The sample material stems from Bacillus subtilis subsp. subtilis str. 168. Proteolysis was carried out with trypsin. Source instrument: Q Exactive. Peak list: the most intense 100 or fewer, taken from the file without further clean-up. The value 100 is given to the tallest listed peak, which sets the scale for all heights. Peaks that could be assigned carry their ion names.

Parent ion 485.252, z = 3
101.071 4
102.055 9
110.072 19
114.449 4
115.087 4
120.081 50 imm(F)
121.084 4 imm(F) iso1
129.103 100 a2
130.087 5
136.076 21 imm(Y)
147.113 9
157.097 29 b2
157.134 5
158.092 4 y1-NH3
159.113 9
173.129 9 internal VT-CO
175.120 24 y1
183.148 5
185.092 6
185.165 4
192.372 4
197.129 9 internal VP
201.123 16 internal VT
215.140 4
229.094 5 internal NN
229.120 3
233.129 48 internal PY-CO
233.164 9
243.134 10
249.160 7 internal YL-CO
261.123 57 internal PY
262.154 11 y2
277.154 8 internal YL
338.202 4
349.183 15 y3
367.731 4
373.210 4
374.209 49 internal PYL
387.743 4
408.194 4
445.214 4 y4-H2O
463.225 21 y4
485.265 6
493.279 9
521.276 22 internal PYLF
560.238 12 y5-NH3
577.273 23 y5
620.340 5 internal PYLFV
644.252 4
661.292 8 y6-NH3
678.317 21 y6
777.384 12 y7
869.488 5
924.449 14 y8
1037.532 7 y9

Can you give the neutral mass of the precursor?
1452.734 Da [(m/z − 1.00728) × 3].

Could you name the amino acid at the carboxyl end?
Residue: arginine (R).

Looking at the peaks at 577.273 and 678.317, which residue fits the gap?
The match is threonine (T): gap 101.044, residue mass 101.048.

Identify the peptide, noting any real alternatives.
1) GVPYLFVTNNSSR 99%

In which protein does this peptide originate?
5'-nucleotidase YutF (yutF, O32125), residues 36 to 48.

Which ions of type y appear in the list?
y1, y2, y3, y4, y5, y6, y7, y8 and y9.